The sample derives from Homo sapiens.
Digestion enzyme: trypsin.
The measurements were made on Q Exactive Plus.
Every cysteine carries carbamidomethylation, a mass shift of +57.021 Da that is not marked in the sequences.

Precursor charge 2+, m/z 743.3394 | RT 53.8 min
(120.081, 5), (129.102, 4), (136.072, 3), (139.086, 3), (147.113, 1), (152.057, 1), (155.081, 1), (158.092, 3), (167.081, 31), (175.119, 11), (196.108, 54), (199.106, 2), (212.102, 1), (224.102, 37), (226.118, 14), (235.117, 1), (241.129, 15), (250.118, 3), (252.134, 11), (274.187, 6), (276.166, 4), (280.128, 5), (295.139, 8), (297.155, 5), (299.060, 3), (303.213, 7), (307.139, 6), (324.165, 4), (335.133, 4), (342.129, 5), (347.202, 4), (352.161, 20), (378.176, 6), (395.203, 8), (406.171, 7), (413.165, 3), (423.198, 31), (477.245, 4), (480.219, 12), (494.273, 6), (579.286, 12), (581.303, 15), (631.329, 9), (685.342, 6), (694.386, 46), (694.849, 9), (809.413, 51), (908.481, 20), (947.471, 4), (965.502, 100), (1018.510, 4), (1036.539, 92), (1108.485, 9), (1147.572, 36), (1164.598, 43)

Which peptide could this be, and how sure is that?
GS(+79.97)PQAGVDLSFATR (prob. 99%)

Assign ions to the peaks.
[(120.08, "immonium F"), (158.09, "y1-NH3"), (175.12, "y1"), (224.10, "b3-H3PO4"), (226.12, "int PQ"), (276.17, "y2"), (297.16, "int PQA"), (347.20, "y3"), (352.16, "b4-H3PO4"), (423.20, "b5-H3PO4"), (477.25, "y4-NH3"), (480.22, "b6-H3PO4"), (494.27, "y4"), (579.29, "b7-H3PO4"), (581.30, "y5"), (631.33, "y12²⁺"), (694.39, "y6"), (809.41, "y7"), (908.48, "y8"), (965.50, "y9"), (1036.54, "y10"), (1147.57, "y11-NH3"), (1164.60, "y11")]

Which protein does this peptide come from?
Beta-1-syntrophin (SNTB1, Q13884), residues 388 to 401.

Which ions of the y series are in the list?
y1, y2, y3, y4, y5, y6, y7, y8, y9, y10, y11 and y12.